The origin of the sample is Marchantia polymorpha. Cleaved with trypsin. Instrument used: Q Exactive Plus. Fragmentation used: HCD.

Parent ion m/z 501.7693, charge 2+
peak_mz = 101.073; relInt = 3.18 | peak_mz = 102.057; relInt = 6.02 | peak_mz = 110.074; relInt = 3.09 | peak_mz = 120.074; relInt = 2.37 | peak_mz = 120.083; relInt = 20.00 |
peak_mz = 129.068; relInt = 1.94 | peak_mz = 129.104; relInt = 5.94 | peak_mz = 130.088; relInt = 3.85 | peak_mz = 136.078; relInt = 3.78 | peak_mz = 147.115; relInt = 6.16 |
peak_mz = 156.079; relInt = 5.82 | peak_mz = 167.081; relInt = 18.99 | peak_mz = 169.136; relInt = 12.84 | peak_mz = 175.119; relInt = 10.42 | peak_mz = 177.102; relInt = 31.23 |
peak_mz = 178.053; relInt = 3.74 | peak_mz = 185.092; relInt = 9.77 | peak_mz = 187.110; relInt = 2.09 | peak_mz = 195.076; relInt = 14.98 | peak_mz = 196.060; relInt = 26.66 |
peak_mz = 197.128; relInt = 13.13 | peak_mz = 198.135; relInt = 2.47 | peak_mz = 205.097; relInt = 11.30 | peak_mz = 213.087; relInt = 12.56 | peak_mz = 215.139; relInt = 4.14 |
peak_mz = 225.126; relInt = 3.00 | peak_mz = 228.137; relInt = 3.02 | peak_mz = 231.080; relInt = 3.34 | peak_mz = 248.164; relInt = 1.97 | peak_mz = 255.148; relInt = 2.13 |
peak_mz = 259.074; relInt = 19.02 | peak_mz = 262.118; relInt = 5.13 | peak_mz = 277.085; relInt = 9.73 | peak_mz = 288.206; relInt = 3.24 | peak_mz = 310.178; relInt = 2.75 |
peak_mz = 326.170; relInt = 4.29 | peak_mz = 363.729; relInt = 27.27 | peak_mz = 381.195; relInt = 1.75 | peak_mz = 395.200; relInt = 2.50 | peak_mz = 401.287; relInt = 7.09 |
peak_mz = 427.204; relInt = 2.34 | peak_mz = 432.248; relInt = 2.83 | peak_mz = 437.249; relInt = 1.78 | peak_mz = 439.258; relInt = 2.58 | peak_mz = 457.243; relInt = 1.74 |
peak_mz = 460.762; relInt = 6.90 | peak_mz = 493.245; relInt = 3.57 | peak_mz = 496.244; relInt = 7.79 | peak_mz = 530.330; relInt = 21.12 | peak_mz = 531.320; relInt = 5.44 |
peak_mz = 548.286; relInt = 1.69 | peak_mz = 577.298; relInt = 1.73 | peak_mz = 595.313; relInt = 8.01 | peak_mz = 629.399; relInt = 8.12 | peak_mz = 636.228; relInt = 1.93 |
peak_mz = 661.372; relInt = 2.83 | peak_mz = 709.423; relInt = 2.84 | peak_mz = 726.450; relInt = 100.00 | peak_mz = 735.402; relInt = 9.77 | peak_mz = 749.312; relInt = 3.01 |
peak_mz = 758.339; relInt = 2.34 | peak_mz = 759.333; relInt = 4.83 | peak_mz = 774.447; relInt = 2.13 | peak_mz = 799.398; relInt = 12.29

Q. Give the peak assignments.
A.
| m/z | ion |
|---|---|
| 175.12 | y1 |
| 288.21 | y2 |
| 401.29 | y3 |
| 530.33 | y4 |
| 629.40 | y5 |
| 726.45 | y6 |
| 363.73 | y6^2 |
| 437.25 | y7^2 |
| 277.09 | b2 |
| 709.42 | y6-NH3 |
| 213.09 | b2-CH4SO |
| 259.07 | b2-H2O |
| 326.17 | int(PVE) |
| 439.26 | int(PVEL) |

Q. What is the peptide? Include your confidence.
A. EM(ox)PVELLR
ID confidence: 99%
Likely interfering peptide: GFGFVTM(ox)TK [z=2] - b2 205.10, b3 262.12, y4 496.24, y5 595.31, y7 799.40